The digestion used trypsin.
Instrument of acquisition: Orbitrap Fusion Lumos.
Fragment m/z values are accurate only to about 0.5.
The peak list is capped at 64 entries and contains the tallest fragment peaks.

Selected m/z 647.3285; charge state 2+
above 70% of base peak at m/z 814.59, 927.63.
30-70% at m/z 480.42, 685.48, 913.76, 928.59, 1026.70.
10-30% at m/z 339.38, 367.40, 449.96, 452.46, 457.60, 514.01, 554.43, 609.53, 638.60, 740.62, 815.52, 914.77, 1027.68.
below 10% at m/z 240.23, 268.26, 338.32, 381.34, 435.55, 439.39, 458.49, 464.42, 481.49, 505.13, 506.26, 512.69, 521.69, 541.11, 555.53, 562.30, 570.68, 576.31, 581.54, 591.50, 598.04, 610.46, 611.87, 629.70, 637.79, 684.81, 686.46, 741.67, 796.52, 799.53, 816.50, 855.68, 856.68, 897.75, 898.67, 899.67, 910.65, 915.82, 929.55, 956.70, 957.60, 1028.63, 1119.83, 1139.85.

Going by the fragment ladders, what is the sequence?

The precursor's neutral mass is 1292.642 Da, given m/z 647.3285 and charge 2+.

The y ions, taken from the C-terminus, build up from water plus a proton (19.018):
y2 338.32: +319.30 = perhaps R + Y (order unknown)
y3 439.39: +101.07 = T
y4 554.43: +115.04 = D
y5 685.48: +131.05 = M
y6 814.59: +129.11 = E
y7 927.63: +113.04 = L/I
y8 1026.70: +99.07 = V
y9 1139.85: +113.15 = L/I
What remains between the final y ion and the whole peptide (MH+)? 153.80 = perhaps G + P (order unknown)

b series, reading in from the N-terminus, initial value a proton (1.007):
b? 268.26: +267.25 = a gap of unknown composition
b? 367.40: +99.14 = V
b? 480.42: +113.02 = L/I
b? 609.53: +129.11 = E
b? 740.62: +131.09 = M
b? 855.68: +115.06 = D
b? 956.70: +101.02 = T
b? 1119.83: +163.13 = Y
Difference between MH+ less water and the last b ion: 155.81 = R

These singly charged ions give only part of the sequence: <153.80>LVLEMDTYR. L is written for L/I.

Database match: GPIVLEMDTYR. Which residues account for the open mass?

GP weighs 154.074, for the gap of 153.80.
Total: 1292.643 Da calculated, 1292.642 Da from the precursor.

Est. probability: 0.99
Labelled peaks:
268.26  b3
338.32  y2
339.38  a4
367.40  b4
439.39  y3
452.46  a5
464.42  y7^2
480.42  b5
481.49  b5+i
514.01  y8^2
554.43  y4
555.53  y4+i
581.54  a6
591.50  b6-18
609.53  b6
610.46  b6+i
638.60  precursor-18^2
685.48  y5
686.46  y5+i
740.62  b7
741.67  b7+i
796.52  y6-18
814.59  y6
815.52  y6+i
855.68  b8
856.68  b8+i
910.65  y7-17
927.63  y7
928.59  y7+i
956.70  b9
957.60  b9+i
1026.70  y8
1027.68  y8+i
1119.83  b10
1139.85  y9